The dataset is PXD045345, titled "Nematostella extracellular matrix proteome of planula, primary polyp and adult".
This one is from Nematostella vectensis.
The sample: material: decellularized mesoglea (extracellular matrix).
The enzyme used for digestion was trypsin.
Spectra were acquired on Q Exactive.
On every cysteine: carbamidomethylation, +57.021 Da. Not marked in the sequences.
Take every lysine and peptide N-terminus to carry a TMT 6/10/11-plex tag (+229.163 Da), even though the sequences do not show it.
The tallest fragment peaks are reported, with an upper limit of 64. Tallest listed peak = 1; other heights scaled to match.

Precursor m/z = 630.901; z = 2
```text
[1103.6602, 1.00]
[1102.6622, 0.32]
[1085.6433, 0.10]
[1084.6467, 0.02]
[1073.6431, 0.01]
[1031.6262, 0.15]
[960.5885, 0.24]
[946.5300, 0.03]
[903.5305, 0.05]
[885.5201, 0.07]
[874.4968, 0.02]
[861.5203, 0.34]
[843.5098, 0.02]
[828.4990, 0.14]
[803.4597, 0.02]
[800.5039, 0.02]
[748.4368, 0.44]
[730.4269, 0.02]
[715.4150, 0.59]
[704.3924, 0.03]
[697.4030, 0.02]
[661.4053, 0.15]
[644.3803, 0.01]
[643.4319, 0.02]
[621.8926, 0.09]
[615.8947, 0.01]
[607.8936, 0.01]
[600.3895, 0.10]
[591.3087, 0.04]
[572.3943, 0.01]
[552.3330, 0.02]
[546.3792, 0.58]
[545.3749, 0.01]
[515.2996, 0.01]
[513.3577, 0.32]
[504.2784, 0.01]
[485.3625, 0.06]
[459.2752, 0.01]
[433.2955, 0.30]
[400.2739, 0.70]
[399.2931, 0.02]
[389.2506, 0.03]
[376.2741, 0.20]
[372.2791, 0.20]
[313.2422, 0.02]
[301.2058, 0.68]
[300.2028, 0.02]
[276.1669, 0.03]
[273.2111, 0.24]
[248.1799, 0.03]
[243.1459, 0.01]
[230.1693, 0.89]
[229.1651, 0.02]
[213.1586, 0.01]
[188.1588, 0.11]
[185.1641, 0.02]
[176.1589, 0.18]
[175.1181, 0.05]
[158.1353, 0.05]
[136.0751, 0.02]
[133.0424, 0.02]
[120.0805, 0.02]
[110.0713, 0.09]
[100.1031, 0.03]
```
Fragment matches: 376.27 y1, 433.30 y2, 546.38 y3, 661.41 y4, 748.44 y5, 861.52 y6, 960.59 y7, 301.21 b1, 400.27 b2, 513.36 b3, 600.39 b4, 715.42 b5, 828.50 b6, 885.52 b7, 644.38 y4-NH3, 730.43 y5-H2O, 843.51 y6-H2O, 697.40 b5-H2O, 273.21 a1, 372.28 a2, 485.36 a3, 572.39 a4, 800.50 a6, 621.89 p-H2O^2+, 185.16 internal VI-CO, 213.16 internal VI, 230.17 whole tag
Top candidate: AVISDLGK, 0.99
Modifications: only the fixed ones
Molecular formula: C51[13C]8H103N11[15N]2O16
Bond coverage: 7 of 7
Order not shown by the fragments: none